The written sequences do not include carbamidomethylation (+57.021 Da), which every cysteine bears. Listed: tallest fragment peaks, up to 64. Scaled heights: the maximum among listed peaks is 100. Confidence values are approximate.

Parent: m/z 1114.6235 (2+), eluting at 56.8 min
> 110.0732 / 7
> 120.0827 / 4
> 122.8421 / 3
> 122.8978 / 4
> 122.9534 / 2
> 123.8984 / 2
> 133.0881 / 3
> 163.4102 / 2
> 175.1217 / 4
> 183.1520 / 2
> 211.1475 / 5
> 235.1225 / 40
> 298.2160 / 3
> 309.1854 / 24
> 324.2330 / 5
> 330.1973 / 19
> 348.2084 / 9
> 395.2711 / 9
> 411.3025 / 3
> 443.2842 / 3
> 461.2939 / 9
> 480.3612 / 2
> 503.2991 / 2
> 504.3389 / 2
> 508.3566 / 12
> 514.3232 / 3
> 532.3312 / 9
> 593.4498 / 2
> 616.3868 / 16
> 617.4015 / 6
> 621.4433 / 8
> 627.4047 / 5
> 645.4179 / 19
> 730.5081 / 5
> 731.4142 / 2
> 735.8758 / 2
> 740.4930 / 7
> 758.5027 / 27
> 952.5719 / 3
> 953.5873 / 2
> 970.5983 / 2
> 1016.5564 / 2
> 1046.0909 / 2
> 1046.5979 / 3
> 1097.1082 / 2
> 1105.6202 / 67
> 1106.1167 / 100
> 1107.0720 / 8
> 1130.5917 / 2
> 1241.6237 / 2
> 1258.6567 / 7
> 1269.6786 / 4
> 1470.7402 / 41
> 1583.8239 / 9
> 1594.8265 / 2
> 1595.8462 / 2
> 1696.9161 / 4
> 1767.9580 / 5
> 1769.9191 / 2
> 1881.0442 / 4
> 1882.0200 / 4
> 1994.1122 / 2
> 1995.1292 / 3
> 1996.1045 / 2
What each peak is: 175.12 [y1 +R]; 503.30 [y5]; 616.39 [y6 +L]; 731.41 [y7 +D]; 1016.56 [y10 +GVE]; 1130.59 [y11 +N]; 1258.66 [y12 +Q]; 1470.74 [y14 +PD]; 735.88 [y14^2]; 1583.82 [y15 +L]; 1696.92 [y16 +L]; 1767.96 [y17 +A]; 1881.04 [y18 +I]; 1994.11 [y19 +I]; 1046.09 [y20^2 +P]; 235.12 [b2 +HP]; 348.21 [b3 +I]; 461.29 [b4 +I]; 532.33 [b5 +A]; 645.42 [b6 +L]; 758.50 [b7 +L]; 1241.62 [y12-NH3]; 330.20 [b3-H2O]; 443.28 [b4-H2O]; 514.32 [b5-H2O]; 627.40 [b6-H2O]; 740.49 [b7-H2O]; 952.57 [b9-H2O]; 504.34 [a5]; 730.51 [a7]; 1105.62 [precursor-H2O^2]; 1106.12 [precursor-NH3^2]; 183.15 [internal PI-CO]; 211.15 [internal PI]; 298.22 [internal IIA]; 324.23 [internal PII]; 395.27 [internal PIIA]; 411.30 [internal IIAL]; 508.36 [internal PIIAL]; 621.44 [internal PIIALL]; 110.07 [immonium H]; 1046.60 [y20^2 13C]; 1995.13 [y19 13C]
Shortlist: {"HPIIALLPDQNGVEDLGGTLR": "very high"}
PTMs: none
Chemical formula: C98H162N28O31
Calculated mass: 2227.1961 Da
Precursor mass error: +16.3 ppm
Matched intensity: 86%
Cleavages seen: 14 of 20
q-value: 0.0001
From protein: CTP synthase (pyrG, A0A1D2JY35)
Residues: 412-432
Species: Brochothrix thermosphacta
Measured neutral mass: 2227.232 Da

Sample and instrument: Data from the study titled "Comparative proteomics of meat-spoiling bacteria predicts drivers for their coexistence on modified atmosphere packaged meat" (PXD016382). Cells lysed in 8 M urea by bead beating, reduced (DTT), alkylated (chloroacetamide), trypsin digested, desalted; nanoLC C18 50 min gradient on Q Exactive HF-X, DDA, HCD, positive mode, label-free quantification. Recorded for this sample: material: bacterial cells; medium: meat simulation medium; time: exponential growth phase. Proteins were digested with trypsin. Acquired on Q Exactive HF-X with HCD.